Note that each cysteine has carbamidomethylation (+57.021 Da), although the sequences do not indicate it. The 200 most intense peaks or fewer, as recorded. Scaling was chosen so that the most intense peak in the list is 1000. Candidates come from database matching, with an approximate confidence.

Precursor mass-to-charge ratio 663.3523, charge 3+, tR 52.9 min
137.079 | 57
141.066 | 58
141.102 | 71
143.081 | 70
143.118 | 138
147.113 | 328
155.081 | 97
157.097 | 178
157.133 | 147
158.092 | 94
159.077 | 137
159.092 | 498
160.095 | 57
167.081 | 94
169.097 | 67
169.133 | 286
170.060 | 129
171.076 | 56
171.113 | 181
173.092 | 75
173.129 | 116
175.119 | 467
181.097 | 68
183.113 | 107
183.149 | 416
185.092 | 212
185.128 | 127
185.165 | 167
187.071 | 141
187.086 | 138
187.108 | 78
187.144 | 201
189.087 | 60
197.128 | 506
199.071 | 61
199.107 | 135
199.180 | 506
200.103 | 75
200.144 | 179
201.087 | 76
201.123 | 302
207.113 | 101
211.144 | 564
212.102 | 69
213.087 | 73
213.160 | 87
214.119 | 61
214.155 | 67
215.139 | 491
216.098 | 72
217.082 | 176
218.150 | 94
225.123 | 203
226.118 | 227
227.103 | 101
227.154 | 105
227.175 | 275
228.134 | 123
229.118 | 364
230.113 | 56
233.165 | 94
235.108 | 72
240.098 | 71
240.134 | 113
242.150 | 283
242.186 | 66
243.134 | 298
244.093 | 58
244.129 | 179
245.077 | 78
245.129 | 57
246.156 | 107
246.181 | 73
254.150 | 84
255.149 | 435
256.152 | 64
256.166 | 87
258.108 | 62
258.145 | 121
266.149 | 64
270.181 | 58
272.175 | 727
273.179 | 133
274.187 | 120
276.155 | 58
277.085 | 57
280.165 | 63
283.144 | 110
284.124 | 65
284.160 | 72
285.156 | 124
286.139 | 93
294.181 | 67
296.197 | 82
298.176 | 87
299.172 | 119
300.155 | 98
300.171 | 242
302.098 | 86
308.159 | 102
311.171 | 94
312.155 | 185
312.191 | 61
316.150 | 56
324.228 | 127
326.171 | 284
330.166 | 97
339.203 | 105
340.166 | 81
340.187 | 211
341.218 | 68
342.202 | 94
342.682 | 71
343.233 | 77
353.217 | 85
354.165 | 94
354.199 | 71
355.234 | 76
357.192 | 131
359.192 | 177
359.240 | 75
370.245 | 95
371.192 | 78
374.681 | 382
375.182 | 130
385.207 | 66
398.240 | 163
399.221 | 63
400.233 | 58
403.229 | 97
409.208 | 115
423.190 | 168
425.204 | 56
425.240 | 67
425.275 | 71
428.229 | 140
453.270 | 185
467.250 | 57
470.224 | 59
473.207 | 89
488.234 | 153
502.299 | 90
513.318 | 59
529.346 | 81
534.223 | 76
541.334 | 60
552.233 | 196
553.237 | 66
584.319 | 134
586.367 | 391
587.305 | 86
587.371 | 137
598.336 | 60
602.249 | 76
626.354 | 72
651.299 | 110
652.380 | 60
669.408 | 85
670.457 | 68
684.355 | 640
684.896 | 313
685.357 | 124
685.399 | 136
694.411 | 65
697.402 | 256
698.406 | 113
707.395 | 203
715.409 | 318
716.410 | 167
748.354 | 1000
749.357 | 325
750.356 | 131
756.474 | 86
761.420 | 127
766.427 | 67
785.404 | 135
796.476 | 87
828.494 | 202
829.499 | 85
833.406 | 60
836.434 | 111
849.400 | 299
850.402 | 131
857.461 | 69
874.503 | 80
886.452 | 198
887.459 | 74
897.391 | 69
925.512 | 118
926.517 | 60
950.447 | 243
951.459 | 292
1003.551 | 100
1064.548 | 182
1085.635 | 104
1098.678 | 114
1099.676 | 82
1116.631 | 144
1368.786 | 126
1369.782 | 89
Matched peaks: y1 = 147.113, y2 = 276.155, y3 = 423.190, y4 = 552.233, y5 = 651.299, y6 = 748.354, y6(2+) = 374.681, y7 = 849.400, y7(2+) = 425.204, y8 = 950.447, b2 = 300.171, b3 = 357.192, b4 = 428.229, b6 = 598.336, b7 = 697.402, b8 = 796.476, b9 = 925.512, y2-18 = 258.145, y3-64 = 359.192, y4-64 = 488.234, y4-18 = 534.223, y5-64 = 587.305, y6-64 = 684.355, y6-64(2+) = 342.682, y7-64 = 785.404, y8-64 = 886.452, y16-17(2+) = 836.434, a2 = 272.175, a4 = 400.233, a7 = 669.408, int. LGA = 242.150, int. GVV = 256.166, int. IGV = 270.181, int. TPV-18 = 280.165, int. TPV = 298.176, int. GAIG = 299.172, int. TTP = 300.155, int. PVE-18 = 308.159, int. PVE = 326.171, int. AIGV = 341.218, int. VEL = 342.202, int. LGAI = 355.234, int. GVVE = 385.207, int. TTPV = 399.221, int. PVEM(+15.99) = 473.207, int. PVEM(+15.99)E = 602.249, W immonium = 159.092, W immonium iso1 = 160.095, a2 iso1 = 273.179, y6(2+) iso1 = 375.182, y4 iso1 = 553.237, y6-64 iso1 = 685.357, b7 iso1 = 698.406, y6 iso1 = 749.357, y6 iso2 = 750.356, y7 iso1 = 850.402, y8-64 iso1 = 887.459, b9 iso1 = 926.517, y8 iso1 = 951.459
Candidates:
#1 WLGAIGVVELTTPVEM(+15.99)EK (prob. 0.99)
Modifications: oxidation on M16; Share of listed intensity explained: 36%; Bond coverage: 15 of 17; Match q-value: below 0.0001; Protein's organism: Aliivibrio salmonicida; Precursor neutral mass: 1987.035 Da; Residues the ladder does not order: W1-L2, I5-G6

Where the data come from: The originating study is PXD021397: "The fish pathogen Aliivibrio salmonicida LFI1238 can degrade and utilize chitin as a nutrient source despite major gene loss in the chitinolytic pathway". Sample source (organism): Aliivibrio salmonicida LFI1238. Sample details: strain: LFI1238; medium: minimal medium with 1% beta-chitin as sole carbon source; time: mid-exponential phase. For digestion, trypsin was used. Setup: Q Exactive, HCD.